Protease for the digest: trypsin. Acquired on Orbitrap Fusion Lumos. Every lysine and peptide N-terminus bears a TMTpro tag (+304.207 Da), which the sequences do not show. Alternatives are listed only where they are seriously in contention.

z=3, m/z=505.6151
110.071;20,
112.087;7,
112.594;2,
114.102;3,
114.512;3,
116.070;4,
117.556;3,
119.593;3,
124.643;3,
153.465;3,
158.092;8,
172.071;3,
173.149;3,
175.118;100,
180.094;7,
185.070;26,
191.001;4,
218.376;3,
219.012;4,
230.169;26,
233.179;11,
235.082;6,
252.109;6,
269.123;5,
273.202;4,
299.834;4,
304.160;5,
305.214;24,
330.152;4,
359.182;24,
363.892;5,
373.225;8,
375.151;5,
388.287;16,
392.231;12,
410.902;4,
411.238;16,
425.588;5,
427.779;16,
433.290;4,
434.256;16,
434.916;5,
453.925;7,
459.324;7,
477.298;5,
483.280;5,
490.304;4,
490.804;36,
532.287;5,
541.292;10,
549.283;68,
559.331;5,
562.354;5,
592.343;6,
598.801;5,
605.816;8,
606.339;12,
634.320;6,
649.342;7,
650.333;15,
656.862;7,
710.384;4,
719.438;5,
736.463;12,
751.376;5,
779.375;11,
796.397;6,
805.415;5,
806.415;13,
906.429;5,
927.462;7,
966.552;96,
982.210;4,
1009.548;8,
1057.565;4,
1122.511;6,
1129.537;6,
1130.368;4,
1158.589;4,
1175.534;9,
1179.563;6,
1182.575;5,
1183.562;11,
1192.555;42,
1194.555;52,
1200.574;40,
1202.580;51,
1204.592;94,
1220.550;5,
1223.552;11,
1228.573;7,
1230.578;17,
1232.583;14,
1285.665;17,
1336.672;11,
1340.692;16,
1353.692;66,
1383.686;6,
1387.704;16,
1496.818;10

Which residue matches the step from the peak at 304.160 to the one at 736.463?
A gap of 432.303 fits lysine (K) with a TMTpro tag, residue mass 432.302.

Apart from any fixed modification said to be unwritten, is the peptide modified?
None to report.

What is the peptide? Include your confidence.
EDTEKER - secure, 99%

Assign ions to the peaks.
175.118 is y1, 966.552 is y5, 549.283 is b2, 305.214 is tag ion, 434.256 is b1, 650.333 is b3, 606.339 is b5++, 736.463 is y3, 779.375 is b4, 541.292 is y6++, 158.092 is y1-NH3, 112.087 is imm R-NH3, 719.438 is y3-NH3, 532.287 is y6-H2O++, 304.160 is y2, 751.376 is a4

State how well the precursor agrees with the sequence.
The theoretical m/z is 505.6151, which gives an error of +0.1 ppm.